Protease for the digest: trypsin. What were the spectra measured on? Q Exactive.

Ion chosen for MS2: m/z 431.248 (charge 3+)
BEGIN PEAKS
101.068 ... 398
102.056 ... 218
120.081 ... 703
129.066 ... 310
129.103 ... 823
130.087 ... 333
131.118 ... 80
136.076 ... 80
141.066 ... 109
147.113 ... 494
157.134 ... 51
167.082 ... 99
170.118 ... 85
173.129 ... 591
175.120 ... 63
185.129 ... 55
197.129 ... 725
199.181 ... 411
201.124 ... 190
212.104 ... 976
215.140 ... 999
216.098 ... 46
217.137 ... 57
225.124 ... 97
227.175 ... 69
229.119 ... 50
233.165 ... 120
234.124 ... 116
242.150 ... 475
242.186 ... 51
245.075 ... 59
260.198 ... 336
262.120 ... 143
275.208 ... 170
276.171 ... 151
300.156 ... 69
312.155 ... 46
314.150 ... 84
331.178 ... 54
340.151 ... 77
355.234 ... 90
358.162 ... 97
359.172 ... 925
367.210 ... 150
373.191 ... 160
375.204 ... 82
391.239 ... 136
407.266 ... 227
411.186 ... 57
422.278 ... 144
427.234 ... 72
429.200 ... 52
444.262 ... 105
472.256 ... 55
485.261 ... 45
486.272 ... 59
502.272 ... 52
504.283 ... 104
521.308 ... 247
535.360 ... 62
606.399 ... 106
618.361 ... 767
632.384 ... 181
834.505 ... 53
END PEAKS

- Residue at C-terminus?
  Lysine, symbol K.

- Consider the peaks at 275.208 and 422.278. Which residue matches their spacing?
  The gap equals 147.070 and corresponds to phenylalanine (F), which has a residue mass of 147.068.

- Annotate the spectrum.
  147.113 -> y1 | 275.208 -> y2 | 422.278 -> y3 | 535.360 -> y4 | 606.399 -> y5 | 834.505 -> y7 | 129.066 -> b2 | 216.098 -> b3 | 129.103 -> y1-H2O | 130.087 -> y1-NH3 | 102.056 -> imm(E) | 120.081 -> imm(F)

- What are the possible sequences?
  GASLEDIALFKK, almost certain

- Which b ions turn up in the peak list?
  b2 and b3.

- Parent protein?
  Deoxyribose-phosphate aldolase (deoC, A0AA87NRG5, Treponema medium), residues 162 to 173.